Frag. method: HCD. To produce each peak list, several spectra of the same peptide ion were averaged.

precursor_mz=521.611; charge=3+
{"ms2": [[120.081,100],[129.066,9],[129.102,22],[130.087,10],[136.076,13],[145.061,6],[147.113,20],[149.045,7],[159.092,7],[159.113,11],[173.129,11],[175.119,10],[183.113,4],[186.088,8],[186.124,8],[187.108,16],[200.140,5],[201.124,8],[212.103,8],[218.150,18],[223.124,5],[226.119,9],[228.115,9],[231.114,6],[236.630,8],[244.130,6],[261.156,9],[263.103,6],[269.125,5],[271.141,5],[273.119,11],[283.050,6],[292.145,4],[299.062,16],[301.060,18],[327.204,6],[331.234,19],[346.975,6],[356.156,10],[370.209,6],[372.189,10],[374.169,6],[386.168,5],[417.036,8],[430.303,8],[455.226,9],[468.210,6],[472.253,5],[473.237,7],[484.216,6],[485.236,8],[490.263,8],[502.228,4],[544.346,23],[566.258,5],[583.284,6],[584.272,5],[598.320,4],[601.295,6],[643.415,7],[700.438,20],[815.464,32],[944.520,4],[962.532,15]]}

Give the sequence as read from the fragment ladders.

Since the precursor at m/z 521.611 has charge 3+, its neutral mass is 1561.811 Da.

The y-ion series, read from the C-terminus, with a start of 19.018 (water plus a proton):
y1 147.113: +128.095 = K
y2 218.150: +71.037 = A
y3 331.234: +113.084 = L/I
y4 430.303: +99.069 = V
y5 544.346: +114.043 = N
y6 643.415: +99.069 = V
y7 700.438: +57.023 = G
y8 815.464: +115.026 = perhaps D
y9 962.532: +147.068 = F
Difference between MH+ and the last y ion: 600.29 = an unassigned stretch

In the b series, reading runs from the N-terminus and begins at a proton (1.007):
b2 187.108: +186.101 = a gap, perhaps S + V
b3 244.130: +57.022 = G
b4 372.189: +128.059 = Q
b5 473.237: +101.048 = T
b6 601.295: +128.058 = Q

That gives [gap 186.101]GQTQF[gap 115.026]GVNVLAK; these steps do not settle the rest. I and L are not distinguished.

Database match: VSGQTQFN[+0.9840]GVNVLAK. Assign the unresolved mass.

186.101 = VS (calculated 186.100)
115.026 = N[+0.9840] (calculated 115.027)
The peptide's calculated mass is 1561.810 Da.

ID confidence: confident
Labelled peaks: 147.113 (y1 +K) | 218.150 (y2 +A) | 331.234 (y3 +L) | 430.303 (y4 +V) | 544.346 (y5 +N) | 643.415 (y6 +V) | 700.438 (y7 +G) | 815.464 (y8 +N[+0.9840]) | 962.532 (y9 +F) | 187.108 (b2 +VS) | 244.130 (b3 +G) | 372.189 (b4 +Q) | 473.237 (b5 +T) | 601.295 (b6 +Q) | 129.102 (y1-H2O) | 130.087 (y1-NH3) | 200.140 (y2-H2O) | 201.124 (y2-NH3) | 226.119 (b3-H2O) | 455.226 (b5-H2O) | 583.284 (b6-H2O) | 584.272 (b6-NH3) | 159.113 (a2) | 145.061 (internal SG) | 186.088 (internal GQ) | 263.103 (internal FN[+0.9840]) | 271.141 (internal GVN) | 273.119 (internal SGQ) | 327.204 (internal NVL) | 370.209 (internal GVNV) | 374.169 (internal SGQT) | 386.168 (internal N[+0.9840]GVN) | 120.081 (imm F)